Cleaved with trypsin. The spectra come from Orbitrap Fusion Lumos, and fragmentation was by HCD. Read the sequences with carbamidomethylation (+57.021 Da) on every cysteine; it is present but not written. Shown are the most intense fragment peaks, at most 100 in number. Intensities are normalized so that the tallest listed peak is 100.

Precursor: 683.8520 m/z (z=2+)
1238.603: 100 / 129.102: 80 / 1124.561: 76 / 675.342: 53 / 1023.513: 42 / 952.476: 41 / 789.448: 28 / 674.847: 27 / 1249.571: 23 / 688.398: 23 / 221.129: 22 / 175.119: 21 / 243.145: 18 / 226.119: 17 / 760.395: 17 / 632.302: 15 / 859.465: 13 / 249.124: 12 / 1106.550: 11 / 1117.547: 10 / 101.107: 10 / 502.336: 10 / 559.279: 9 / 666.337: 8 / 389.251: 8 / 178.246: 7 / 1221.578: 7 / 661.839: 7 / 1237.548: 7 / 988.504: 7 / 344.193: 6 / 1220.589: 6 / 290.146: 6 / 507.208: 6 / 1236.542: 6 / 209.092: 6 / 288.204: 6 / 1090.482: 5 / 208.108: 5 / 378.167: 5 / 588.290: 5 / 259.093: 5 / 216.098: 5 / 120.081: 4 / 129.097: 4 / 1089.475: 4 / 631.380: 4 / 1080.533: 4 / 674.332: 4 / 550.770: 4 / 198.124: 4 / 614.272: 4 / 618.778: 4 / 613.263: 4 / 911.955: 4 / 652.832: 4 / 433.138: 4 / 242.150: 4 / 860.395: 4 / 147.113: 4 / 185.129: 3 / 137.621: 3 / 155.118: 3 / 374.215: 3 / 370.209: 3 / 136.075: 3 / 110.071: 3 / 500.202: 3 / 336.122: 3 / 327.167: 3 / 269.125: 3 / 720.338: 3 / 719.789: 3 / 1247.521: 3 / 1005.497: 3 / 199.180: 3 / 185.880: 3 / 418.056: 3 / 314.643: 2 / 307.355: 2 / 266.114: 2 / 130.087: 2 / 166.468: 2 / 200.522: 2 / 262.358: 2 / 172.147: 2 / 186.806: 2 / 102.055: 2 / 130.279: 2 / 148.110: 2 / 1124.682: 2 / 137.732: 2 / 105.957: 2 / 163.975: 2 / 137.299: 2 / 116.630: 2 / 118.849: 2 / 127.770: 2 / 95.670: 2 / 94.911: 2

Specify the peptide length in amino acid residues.
12 amino acid residues.

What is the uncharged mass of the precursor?
From (m/z − 1.00728) × 2 we get 1365.689 Da.

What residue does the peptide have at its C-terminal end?
Residue: arginine (R).

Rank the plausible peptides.
KNTAM[+31.9898]TGEITLR
P(correct): 0.90

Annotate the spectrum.
175.119 y1+, 288.204 y2+, 389.251 y3+, 502.336 y4+, 631.380 y5+, 688.398 y6+, 789.448 y7+, 952.476 y8+, 1023.513 y9+, 1124.561 y10+, 1238.603 y11+, 243.145 b2+, 344.193 b3+, 1005.497 y9-H2O+, 1106.550 y10-H2O+, 1220.589 y11-H2O+, 1221.578 y11-NH3+, 226.119 b2-NH3+, 327.167 b3-NH3+, 588.290 b11-NH3++, 101.107 a1+, 674.847 precursor-H2O++, 675.342 precursor-NH3++, 216.098 internal-NT, 336.122 internal-TAM[+31.9898], 102.055 immonium E

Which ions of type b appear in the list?
b2 and b3.